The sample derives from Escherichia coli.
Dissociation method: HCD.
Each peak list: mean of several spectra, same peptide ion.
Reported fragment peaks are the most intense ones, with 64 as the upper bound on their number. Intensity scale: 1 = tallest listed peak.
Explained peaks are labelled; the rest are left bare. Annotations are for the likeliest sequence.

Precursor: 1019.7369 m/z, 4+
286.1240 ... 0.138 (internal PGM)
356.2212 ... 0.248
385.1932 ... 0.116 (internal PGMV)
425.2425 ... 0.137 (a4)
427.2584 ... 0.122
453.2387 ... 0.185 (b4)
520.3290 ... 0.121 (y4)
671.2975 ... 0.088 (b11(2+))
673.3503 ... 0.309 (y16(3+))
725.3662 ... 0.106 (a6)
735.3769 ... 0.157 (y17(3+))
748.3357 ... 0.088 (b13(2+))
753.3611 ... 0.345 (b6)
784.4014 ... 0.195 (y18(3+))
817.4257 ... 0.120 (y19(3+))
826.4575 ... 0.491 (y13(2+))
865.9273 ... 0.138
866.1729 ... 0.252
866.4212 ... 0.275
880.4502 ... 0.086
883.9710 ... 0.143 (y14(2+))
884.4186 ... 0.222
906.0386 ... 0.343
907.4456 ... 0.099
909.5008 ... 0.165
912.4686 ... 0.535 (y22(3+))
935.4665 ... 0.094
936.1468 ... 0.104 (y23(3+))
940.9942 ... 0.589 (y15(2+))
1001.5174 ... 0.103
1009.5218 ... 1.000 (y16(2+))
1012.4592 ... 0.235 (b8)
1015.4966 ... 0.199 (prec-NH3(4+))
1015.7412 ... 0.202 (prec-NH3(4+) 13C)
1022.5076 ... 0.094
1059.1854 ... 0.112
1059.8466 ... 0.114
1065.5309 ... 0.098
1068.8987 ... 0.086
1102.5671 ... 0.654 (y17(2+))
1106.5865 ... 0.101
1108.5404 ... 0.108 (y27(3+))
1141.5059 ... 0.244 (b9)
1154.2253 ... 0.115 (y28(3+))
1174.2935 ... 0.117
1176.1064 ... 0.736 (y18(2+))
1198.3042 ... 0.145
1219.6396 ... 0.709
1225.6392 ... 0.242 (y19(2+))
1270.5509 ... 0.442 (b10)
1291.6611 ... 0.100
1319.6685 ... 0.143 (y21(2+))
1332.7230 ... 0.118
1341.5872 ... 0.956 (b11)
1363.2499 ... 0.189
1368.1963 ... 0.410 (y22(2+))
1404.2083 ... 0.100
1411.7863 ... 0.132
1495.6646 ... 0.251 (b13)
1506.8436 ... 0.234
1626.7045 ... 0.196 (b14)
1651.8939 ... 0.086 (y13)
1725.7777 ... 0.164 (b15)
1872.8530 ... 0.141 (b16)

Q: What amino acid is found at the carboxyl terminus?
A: R, that is, arginine.

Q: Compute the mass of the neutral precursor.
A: Applying (m/z − 1.00728) × 4 yields 4074.918 Da.

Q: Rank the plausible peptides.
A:
* Q[Gln->pyro-Glu]LDLYHMQEEAPGMVFWHNDGWTIFRELEVFVR 0.99

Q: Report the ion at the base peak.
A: The ion observed at m/z 1009.5218 is y16(2+). It represents the last 16 residues (HNDGWTIFRELEVFVR), charge 2+.

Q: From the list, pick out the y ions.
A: y4, y13, y14, y15, y16, y17, y18, y19, y21, y22, y23, y27 and y28.

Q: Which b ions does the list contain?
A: b4, b6, b8, b9, b10, b11, b13, b14, b15 and b16.

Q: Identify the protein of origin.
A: Threonine--tRNA ligase (thrS, P0A8M3), residues 250 to 282.